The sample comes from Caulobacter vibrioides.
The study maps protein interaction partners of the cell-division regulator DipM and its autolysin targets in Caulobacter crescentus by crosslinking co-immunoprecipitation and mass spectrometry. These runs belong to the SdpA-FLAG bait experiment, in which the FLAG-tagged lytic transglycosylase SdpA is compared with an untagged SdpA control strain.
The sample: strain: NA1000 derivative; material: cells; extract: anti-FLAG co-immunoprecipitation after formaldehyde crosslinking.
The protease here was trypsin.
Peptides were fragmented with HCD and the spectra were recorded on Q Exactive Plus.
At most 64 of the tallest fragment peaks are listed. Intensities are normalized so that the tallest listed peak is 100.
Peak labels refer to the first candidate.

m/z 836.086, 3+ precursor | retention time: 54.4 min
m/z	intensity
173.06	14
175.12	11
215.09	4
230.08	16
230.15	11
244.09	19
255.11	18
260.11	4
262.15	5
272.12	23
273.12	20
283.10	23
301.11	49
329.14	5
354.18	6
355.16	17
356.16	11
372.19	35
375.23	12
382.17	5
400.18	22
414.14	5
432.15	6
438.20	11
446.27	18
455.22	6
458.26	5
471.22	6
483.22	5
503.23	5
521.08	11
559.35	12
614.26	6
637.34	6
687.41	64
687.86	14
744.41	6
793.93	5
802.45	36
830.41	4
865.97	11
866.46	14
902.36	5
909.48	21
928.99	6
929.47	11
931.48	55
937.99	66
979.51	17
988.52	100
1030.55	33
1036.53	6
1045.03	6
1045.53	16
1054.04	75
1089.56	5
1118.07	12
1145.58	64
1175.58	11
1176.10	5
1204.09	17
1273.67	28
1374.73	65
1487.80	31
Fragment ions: 173.06 = int. GD, 175.12 = y1, 230.08 = int. GDG, 230.15 = int. TK, 244.09 = int. DGA, 260.11 = int. GAM, 262.15 = y2, 272.12 = b3, 301.11 = int. GDGA, 329.14 = b4, 372.19 = a5, 375.23 = y3, 382.17 = b5-H2O, 400.18 = b5, 446.27 = y4, 458.26 = int. ITKD, 559.35 = y5, 614.26 = b7-H2O, 637.34 = y12++, 687.41 = y7, 687.86 = y13++, 744.41 = y14++, 793.93 = y15++, 802.45 = y8, 830.41 = parent-NH3+++, 865.97 = y17++, 866.46 = y17++ isotope, 902.36 = b11-H2O, 909.48 = y18++, 928.99 = y19-H2O++, 929.47 = y19-NH3++, 931.48 = y9, 937.99 = y19++, 979.51 = y20-H2O++, 988.52 = y20++, 1030.55 = y10, 1045.03 = y21-H2O++, 1045.53 = y21-NH3++, 1054.04 = y21++, 1089.56 = y22++, 1118.07 = y23++, 1145.58 = y11, 1175.58 = y24++, 1204.09 = y25++, 1273.67 = y12, 1374.73 = y13, 1487.80 = y14
Peptide: VGDGAMTGSGSVITKDVEDGALALSR
ID confidence: very high, 99%
Share of listed intensity explained: 87%; Cleavages seen: 23 of 25; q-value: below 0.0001; Protein: Bifunctional protein GlmU (glmU, B8GYT1); Position in protein: 408-433; Protein's organism: Caulobacter vibrioides